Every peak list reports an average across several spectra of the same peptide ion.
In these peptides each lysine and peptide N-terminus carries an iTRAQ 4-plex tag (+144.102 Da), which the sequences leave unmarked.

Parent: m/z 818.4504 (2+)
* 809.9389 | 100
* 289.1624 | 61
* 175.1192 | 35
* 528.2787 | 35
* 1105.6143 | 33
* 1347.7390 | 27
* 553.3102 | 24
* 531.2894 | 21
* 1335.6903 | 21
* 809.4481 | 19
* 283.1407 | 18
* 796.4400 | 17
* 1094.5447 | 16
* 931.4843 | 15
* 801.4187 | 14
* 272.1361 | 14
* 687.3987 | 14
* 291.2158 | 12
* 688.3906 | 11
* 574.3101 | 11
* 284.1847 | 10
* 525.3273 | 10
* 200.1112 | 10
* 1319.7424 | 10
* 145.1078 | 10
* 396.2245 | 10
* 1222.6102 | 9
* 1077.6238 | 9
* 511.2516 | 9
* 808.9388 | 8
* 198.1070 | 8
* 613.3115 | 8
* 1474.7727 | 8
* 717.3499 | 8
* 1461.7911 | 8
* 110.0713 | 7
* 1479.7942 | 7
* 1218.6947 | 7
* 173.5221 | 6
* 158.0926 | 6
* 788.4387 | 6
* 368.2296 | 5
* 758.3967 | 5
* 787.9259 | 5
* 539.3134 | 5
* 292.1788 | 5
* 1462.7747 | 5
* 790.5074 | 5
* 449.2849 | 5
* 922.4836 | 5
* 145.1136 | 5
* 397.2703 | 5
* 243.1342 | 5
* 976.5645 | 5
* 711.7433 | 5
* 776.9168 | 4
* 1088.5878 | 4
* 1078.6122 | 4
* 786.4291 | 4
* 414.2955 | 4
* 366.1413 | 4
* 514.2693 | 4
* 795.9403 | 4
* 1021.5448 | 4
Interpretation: RLQYITGEIENR, very high
Mods: only the fixed ones
Explained intensity: 63%
Cleavages seen: 10 of 11
Species: Plasmodium falciparum
Peak labels: 145.1078: whole tag | 158.0926: y1-NH3 | 175.1192: y1 | 243.1342: int(EI) | 272.1361: y2-NH3 | 289.1624: y2 | 397.2703: b2-NH3 | 414.2955: b2 | 525.3273: b3-NH3 | 531.2894: y4 | 553.3102: b8++ | 688.3906: b4-NH3 | 717.3499: y6 | 809.4481: prec-H2O++ | 809.9389: prec-NH3++ | 931.4843: y8 | 976.5645: b7 | 1077.6238: a8 | 1078.6122: a8 isotope | 1088.5878: b8-NH3 | 1094.5447: y9 | 1105.6143: b8 | 1218.6947: b9 | 1222.6102: y10 | 1319.7424: a10 | 1335.6903: y11 | 1347.7390: b10 | 1461.7911: b11 | 1462.7747: b11 isotope

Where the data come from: Species: Plasmodium falciparum. Spectra were acquired by HCD fragmentation.